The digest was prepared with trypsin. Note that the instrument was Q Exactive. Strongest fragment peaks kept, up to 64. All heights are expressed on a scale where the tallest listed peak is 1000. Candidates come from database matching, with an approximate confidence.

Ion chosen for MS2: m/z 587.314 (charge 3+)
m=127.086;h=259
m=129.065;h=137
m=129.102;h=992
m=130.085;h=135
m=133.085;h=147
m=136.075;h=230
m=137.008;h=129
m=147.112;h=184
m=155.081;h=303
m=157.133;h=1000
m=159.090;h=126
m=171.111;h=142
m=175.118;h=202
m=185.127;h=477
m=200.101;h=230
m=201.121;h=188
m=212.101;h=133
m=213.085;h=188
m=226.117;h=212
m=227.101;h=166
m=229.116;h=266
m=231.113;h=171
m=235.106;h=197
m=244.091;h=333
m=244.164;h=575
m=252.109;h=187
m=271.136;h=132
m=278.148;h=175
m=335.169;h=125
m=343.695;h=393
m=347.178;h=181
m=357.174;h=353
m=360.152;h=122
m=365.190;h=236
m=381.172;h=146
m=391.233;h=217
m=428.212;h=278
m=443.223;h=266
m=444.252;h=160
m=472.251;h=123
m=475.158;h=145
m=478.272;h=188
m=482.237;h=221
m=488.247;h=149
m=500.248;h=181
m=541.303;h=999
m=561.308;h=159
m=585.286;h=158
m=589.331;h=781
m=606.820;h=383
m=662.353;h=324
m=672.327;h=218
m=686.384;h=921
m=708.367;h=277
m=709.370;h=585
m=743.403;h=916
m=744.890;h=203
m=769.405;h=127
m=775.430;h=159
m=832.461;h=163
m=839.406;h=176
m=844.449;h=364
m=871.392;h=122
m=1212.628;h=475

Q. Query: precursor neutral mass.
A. 1758.920 Da, found by subtracting 1.00728 from the m/z and multiplying the difference by 3.

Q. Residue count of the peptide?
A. Residue count: 16.

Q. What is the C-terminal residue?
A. K (lysine).

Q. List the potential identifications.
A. ALQDLLDFTGPPTFPK - 0.99

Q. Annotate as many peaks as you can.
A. 147.112 y1 | 244.164 y2 | 391.233 y3 | 589.331 y5 | 686.384 y6 | 343.695 y6^2 | 743.403 y7 | 844.449 y8 | 185.127 b2 | 428.212 b4 | 769.405 b7 | 129.102 y1-H2O | 130.085 y1-NH3 | 157.133 a2 | 357.174 int(LQD)
Further peaks fit a co-eluting peptide: HNLITEMVALNPDFKPPADYKPPATR/5 at m/z 587.91, with 175.118 y1 | 252.109 b2 | 365.190 b3 | 444.252 y4 | 478.272 b4 | 541.303 y5 | 708.367 b6 | 832.461 y7 | 839.406 b7 | 1212.628 y11